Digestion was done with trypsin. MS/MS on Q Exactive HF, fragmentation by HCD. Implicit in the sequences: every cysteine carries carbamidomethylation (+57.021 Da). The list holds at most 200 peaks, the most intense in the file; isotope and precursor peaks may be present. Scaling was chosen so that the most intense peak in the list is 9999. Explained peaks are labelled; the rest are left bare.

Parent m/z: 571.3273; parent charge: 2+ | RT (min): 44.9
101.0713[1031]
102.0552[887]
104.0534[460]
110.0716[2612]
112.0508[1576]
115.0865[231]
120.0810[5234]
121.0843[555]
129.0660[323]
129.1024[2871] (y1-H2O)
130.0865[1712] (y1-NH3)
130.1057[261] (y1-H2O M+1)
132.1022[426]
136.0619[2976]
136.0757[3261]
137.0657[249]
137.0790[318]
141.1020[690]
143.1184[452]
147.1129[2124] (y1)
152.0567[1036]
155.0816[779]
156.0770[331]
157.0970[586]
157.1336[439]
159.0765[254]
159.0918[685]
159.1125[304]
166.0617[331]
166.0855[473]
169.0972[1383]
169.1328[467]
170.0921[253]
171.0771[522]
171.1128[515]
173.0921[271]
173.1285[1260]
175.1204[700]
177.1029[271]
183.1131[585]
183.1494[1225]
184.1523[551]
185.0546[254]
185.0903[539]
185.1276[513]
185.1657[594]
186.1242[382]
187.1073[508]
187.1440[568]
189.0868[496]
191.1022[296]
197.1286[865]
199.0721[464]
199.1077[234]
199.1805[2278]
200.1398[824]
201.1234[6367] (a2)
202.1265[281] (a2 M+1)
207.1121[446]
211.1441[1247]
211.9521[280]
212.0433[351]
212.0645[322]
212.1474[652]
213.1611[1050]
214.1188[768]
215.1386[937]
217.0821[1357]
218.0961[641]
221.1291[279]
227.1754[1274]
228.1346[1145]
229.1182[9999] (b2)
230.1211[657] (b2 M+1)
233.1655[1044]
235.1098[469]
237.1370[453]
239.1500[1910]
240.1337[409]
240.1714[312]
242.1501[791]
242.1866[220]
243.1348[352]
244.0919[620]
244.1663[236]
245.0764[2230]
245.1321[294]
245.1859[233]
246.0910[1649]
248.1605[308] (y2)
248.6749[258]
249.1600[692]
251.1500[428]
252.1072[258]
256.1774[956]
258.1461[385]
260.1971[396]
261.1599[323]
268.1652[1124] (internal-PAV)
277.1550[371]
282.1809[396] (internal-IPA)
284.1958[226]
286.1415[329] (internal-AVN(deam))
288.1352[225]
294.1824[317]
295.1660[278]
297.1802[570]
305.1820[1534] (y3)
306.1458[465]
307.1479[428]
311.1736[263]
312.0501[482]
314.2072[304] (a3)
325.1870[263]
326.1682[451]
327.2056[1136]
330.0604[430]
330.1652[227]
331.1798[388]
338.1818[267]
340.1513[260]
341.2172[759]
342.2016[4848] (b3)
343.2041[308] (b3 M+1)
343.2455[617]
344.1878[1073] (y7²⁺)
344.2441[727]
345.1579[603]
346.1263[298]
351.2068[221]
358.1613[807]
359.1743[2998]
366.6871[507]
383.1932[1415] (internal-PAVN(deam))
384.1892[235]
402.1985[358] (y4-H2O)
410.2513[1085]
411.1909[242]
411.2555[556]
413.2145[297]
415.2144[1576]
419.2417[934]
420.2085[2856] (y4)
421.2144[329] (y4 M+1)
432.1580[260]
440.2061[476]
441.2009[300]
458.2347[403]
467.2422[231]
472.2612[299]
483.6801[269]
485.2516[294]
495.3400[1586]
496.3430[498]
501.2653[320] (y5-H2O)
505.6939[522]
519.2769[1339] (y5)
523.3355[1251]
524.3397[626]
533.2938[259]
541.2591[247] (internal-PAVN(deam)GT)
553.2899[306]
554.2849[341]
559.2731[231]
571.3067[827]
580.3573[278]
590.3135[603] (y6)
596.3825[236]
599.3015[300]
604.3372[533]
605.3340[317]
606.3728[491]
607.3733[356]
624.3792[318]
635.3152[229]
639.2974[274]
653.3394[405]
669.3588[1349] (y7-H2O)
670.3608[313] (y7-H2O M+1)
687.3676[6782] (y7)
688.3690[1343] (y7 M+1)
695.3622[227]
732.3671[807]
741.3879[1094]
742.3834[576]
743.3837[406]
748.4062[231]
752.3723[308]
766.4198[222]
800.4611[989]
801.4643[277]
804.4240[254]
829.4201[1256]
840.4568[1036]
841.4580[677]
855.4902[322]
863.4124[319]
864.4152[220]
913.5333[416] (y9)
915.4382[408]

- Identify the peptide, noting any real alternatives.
  1) DLLIPAVN(deam)GTK [secure]

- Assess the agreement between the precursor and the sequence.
  The calculated m/z is 571.3268, so the error is +0.9 ppm.

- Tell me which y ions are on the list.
  y1, y2, y3, y4, y5, y6, y7 and y9.

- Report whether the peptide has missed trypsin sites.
  The peptide contains none.